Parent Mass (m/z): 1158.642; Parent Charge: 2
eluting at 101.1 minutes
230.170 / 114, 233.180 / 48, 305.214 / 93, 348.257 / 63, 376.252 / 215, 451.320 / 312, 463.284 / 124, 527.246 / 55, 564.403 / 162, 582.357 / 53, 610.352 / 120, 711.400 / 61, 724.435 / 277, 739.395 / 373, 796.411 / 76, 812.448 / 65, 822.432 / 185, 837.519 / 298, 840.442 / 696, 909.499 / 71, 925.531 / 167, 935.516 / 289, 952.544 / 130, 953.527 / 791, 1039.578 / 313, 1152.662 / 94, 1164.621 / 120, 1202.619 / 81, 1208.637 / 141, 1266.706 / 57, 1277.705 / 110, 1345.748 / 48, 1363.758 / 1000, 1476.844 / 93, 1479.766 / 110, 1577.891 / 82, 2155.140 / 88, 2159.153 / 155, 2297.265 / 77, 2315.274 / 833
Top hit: [TMTpro]-ASFETLPNISDLC[Carbamidomethyl]LK[TMTpro], probability 0.99
Intensity explained: 80%; Bonds covered: 14 of 14; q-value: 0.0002; Neutral mass: 2315.269 Da
Marked peaks:
230.170 / 114 <unassigned>, 233.180 / 48 <unassigned>, 305.214 / 93 <whole tag>, 348.257 / 63 <a(1)>, 376.252 / 215 <b(1)>, 451.320 / 312 <y(1)>, 463.284 / 124 <b(2)>, 527.246 / 55 <int. PNISD>, 564.403 / 162 <y(2)>, 582.357 / 53 <a(3)>, 610.352 / 120 <b(3)>, 711.400 / 61 <a(4)>, 724.435 / 277 <y(3)>, 739.395 / 373 <b(4)>, 796.411 / 76 <unassigned>, 812.448 / 65 <a(5)>, 822.432 / 185 <b(5)-18>, 837.519 / 298 <y(4)>, 840.442 / 696 <b(5)>, 909.499 / 71 <unassigned>, 925.531 / 167 <a(6)>, 935.516 / 289 <b(6)-18>, 952.544 / 130 <y(5)>, 953.527 / 791 <b(6)>, 1039.578 / 313 <y(6)>, 1152.662 / 94 <y(7)>, 1164.621 / 120 <b(8)>, 1202.619 / 81 <unassigned>, 1208.637 / 141 <unassigned>, 1266.706 / 57 <y(8)>, 1277.705 / 110 <b(9)>, 1345.748 / 48 <y(9)-18>, 1363.758 / 1000 <y(9)>, 1476.844 / 93 <y(10)>, 1479.766 / 110 <b(11)>, 1577.891 / 82 <y(11)>, 2155.140 / 88 <unassigned>, 2159.153 / 155 <unassigned>, 2297.265 / 77 <unassigned>, 2315.274 / 833 <unassigned>

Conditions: The sample derives from Rattus norvegicus. Conditions of this sample: material: hippocampus; time: young adult (8 weeks old at start); tmt mix: ethanol gavage and water gavage rats; fraction: 9. The protein sample was treated with trypsin for digestion. Run on Q Exactive HF.